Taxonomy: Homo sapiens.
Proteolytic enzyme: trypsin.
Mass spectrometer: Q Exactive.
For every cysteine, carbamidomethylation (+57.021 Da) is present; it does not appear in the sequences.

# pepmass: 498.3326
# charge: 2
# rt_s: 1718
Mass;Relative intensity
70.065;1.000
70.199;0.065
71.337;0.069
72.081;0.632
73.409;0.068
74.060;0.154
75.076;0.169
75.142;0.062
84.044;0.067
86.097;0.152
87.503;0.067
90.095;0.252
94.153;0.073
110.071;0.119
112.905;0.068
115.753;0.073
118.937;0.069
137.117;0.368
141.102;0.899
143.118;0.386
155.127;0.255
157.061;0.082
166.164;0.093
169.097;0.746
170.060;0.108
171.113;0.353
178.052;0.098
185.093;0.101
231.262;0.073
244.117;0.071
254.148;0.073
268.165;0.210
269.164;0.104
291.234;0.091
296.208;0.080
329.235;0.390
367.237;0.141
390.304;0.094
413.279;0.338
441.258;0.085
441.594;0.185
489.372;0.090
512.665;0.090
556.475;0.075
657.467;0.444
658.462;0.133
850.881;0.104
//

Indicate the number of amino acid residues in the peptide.
10 amino acid residues.

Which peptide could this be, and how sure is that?
VAPAPAVVK[Label:13C(6)15N(2)]K[Label:13C(6)15N(2)]
Match probability: 99%

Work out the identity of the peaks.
{"y1": 155.127, "y2": 291.234, "y3": 390.304, "y4": 489.372, "y6": 657.467, "y6(2+)": 329.235, "y8(2+)": 413.279, "b2": 171.113, "b3": 268.165, "y1-18": 137.117, "a2": 143.118, "int. AP-28": 141.102, "int. AP": 169.097, "int. PAVV": 367.237, "immonium P": 70.065, "immonium V": 72.081}

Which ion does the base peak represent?
The ion at m/z 70.065 is immonium P, corresponding to the immonium ion of proline.

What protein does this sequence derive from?
Large ribosomal subunit protein eL8 (RPL7A, P62424), residues 12 to 21.

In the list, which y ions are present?
y1, y2, y3, y4, y6 and y8.